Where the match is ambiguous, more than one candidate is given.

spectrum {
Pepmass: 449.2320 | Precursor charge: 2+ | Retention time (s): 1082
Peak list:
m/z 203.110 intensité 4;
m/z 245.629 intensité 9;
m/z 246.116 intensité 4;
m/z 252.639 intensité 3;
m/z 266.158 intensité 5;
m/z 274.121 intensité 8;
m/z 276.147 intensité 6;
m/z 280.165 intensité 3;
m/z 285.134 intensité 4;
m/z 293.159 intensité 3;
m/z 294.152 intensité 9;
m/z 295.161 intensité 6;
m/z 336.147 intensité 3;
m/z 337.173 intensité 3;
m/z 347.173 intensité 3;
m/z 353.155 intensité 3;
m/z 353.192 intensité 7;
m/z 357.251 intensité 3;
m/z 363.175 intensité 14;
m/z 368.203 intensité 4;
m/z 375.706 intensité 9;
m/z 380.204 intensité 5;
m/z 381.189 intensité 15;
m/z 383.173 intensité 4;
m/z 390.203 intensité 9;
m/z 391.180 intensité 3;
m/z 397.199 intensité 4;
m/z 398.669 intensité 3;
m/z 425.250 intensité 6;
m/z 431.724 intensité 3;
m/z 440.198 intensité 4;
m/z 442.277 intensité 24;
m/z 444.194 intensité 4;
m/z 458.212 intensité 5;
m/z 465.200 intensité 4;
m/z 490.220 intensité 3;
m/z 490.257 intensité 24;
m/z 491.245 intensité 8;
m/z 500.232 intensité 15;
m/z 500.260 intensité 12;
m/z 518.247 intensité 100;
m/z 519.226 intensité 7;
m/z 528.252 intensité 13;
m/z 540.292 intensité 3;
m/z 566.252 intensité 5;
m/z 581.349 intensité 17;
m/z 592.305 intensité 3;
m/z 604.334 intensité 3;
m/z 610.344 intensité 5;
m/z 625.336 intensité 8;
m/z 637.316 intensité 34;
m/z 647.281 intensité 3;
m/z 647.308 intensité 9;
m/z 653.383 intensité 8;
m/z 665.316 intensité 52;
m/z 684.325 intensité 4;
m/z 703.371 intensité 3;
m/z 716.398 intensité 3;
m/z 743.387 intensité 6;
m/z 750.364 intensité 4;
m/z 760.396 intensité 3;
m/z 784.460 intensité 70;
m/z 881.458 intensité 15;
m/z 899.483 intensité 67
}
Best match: HGVSHFIT
Estimated confidence: 99%
Elemental formula: C41H60N12O11
Calculated monoisotopic mass: 896.4505 Da
Bond coverage: 6 of 7
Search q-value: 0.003
Protein: Succinate dehydrogenase hydrophobic membrane anchor subunit (CCNA_03643, A0A0H3CDM8)
Precursor neutral mass: 896.449 Da
Peptide ends: one end was not made by the enzyme
Fragment matches: {"a(3)": 266.158, "b(3)-H2O": 276.147, "b(3)": 294.152, "a(4)": 353.192, "b(4)-H2O": 363.175, "b(4)": 381.189, "b(5)-H2O": 500.232, "b(5)": 518.247, "a(6)": 637.316, "b(6)-H2O": 647.308, "b(6)": 665.316, "y(6)": 703.371, "y(7)": 760.396}

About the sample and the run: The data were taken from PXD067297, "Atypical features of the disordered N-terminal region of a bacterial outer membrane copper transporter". The sample was obtained from Caulobacter vibrioides NA1000. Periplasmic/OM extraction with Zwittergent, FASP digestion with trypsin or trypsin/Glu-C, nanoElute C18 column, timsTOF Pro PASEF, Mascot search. The digesting enzyme was trypsin. The mass spectrometer was timsTOF Pro.